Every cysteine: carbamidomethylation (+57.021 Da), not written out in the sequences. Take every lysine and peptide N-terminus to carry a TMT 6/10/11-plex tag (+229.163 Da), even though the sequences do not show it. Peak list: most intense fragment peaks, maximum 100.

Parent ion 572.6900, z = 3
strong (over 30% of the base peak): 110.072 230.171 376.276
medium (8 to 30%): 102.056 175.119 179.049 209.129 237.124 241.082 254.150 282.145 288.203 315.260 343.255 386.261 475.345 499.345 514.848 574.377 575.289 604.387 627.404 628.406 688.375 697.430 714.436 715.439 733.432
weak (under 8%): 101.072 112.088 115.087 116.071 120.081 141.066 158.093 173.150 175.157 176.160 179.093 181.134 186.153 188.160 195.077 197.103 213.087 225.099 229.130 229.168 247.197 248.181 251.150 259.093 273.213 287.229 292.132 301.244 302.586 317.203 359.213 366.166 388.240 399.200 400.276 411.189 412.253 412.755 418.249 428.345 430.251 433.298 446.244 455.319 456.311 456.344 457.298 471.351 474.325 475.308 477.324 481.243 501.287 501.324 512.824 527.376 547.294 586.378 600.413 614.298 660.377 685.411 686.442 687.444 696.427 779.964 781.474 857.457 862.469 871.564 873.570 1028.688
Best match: SEEIPKPTK - firm
Modified residues: only the fixed ones; Bonds covered: 7 of 8; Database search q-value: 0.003; Precursor neutral mass: 1715.048 Da
Matched peaks:
- E immonium, 102.056
- whole tag, 230.171
- b1, 317.203
- y1, 376.276
- a2, 418.249
- b2, 446.244
- y2, 477.324
- y5^2, 514.848
- a3, 547.294
- y3, 574.377
- b3, 575.289
- y7-NH3^2, 627.404
- a4, 660.377
- b4, 688.375
- y5, 1028.688

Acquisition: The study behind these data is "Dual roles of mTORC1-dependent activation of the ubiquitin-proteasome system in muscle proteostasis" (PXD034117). The sample comes from Mus musculus. Experimental condition: material: skeletal muscle. Protease for the digest: trypsin. MS instrument: Q Exactive HF.